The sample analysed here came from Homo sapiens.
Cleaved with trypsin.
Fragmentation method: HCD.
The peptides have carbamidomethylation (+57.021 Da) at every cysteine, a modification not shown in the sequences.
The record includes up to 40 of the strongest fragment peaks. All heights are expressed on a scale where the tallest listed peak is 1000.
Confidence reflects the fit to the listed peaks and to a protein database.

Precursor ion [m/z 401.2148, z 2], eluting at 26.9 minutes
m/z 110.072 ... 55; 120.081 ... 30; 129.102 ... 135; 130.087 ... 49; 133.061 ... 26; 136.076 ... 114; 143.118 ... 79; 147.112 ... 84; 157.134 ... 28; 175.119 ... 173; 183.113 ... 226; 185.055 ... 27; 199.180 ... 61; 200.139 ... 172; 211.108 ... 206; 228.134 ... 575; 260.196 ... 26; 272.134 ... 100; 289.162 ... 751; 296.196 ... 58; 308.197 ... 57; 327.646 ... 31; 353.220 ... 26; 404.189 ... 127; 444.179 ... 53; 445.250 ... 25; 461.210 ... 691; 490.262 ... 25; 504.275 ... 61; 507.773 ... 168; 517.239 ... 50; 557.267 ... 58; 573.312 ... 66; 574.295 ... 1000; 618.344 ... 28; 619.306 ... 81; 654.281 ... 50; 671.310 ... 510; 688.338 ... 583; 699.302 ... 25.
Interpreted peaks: y1 (175.119), y2 (289.162), y3 (404.189), y4 (461.210), y5 (574.295), y6 (688.338), b2 (228.134), y2-NH3 (272.134), y4-NH3 (444.179), y5-NH3 (557.267), y6-NH3 (671.310), b2-NH3 (211.108), a2 (200.139)
Top candidate: LNLGDNR
How sure: 0.99
Other possibilities: none found
Modified residues: none; Chemical formula: C32H56N12O12; Mass error: +1.2 ppm; Bond coverage: 6 of 6; Organism: Homo sapiens; Order taken from the database: none